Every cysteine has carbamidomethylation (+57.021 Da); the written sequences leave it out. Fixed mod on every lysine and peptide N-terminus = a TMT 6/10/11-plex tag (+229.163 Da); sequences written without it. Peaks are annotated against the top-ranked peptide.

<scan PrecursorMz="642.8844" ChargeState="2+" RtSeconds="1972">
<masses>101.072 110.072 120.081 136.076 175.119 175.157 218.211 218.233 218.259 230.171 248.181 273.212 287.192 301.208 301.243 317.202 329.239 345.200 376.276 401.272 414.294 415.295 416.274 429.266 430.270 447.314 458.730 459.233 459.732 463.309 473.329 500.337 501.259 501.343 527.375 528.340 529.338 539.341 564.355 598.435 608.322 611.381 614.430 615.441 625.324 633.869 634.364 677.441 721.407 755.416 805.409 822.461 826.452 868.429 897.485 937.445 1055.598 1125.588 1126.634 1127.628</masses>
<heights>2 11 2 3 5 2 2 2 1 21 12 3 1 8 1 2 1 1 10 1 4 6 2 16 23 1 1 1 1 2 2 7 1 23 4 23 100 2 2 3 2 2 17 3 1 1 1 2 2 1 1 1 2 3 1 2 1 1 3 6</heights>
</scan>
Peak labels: intact tag at 230.171 | y1 at 376.276 | b5 at 721.407 | F immonium at 120.081 | y3 at 564.355 | y2 at 463.309 | b4 at 608.322 | y4 at 677.441 | b6 at 822.461 | b1 at 287.192 | parent-NH3++ at 634.364 | parent-H2O++ at 633.869
Peptide candidates: {"GSSFLTSK": 0.90}
Formula: C52[13C]8H99N11[15N]2O17
Precursor mass error: +4.0 ppm
Explained intensity: 13%
Bond coverage: 5 of 7
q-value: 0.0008
Source protein: DmX-like protein 1 (Dmxl1, A0A8I5ZU67)
Order taken from the database: S2-F4

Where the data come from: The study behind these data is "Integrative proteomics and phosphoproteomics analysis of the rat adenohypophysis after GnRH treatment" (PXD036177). Material from Rattus norvegicus was analysed. The sample: material: adenohypophysis; multiplexed conditions: negative control and GnRH (gonadorelin) treated. The proteins were cleaved with trypsin. Instrument and fragmentation method: Q Exactive HF, HCD.